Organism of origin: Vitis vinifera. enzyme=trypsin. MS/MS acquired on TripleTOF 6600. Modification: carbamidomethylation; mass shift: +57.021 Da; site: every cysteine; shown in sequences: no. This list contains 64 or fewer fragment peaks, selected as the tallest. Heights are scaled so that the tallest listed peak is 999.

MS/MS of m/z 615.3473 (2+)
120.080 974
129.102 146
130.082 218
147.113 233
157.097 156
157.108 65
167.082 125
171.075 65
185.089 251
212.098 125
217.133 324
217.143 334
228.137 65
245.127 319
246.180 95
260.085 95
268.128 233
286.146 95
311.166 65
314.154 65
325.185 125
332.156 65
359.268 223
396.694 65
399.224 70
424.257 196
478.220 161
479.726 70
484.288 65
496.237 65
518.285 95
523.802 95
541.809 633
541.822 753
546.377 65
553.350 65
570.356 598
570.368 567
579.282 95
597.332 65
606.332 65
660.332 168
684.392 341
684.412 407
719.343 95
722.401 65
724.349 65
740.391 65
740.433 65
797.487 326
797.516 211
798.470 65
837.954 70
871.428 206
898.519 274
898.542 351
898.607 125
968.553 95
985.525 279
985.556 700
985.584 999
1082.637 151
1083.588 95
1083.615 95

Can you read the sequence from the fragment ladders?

The precursor m/z of 615.3473 at charge 2+ translates to a neutral mass of 1228.680 Da.

y series, C-terminal end first, starting from the mass of water plus a proton (19.018):
y1 147.113: +128.095 = K
y2 246.180: +99.067 = V
y3 359.268: +113.088 = L/I
y5 570.356: +211.088 = perhaps N + P (order unknown)
y6 684.412: +114.056 = N
y7 797.487: +113.075 = L/I
y8 898.542: +101.055 = T
y9 985.556: +87.014 = S
The whole peptide (MH+) lies 244.13 above the last y ion, matching perhaps F + P, or L/I + M (order unknown)

Reading from the N-terminal end, the b series starts at a proton (1.007):
b2 245.127: +244.120 = perhaps F + P, or L/I + M (order unknown)
b3 332.156: +87.029 = S
b 660.332: +328.176 = a gap, left open
b 871.428: +211.096 = perhaps N + P (order unknown)
b 1083.588: +212.160 = perhaps L/I + V (order unknown)
From the final b ion to the full peptide (MH+, water subtracted): 128.09 = K

Partial sequence: [244.120 Da]STLN[211.096 Da]LVK. Leu and Ile weigh the same, so both are written L.

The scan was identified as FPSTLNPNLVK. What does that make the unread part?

FP accounts for the 244.120 gap (calc. 244.121).
PN accounts for the 211.096 gap (calc. 211.096).
The whole peptide comes to 1228.682 Da, against 1228.680 measured.

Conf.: very high, 99%
Identified fragments:
  120.080 immonium F
  129.102 y1-H2O
  130.082 y1-NH3
  147.113 y1
  157.097 internal-PS-CO
  167.082 internal-PS-H2O
  185.089 internal-PS
  217.133 a2
  228.137 internal-LN
  245.127 b2
  246.180 y2
  314.154 b3-H2O
  325.185 internal-LNP
  332.156 b3
  359.268 y3
  399.224 internal-PSTL
  424.257 internal-PNLV
  484.288 y9-H2O 2+
  541.809 y10 2+
  553.350 y5-NH3
  570.356 y5
  606.332 precursor-H2O 2+
  660.332 b6
  684.412 y6
  797.487 y7
  871.428 b8
  898.542 y8
  968.553 y9-NH3
  985.556 y9
  1082.637 y10
  1083.588 b10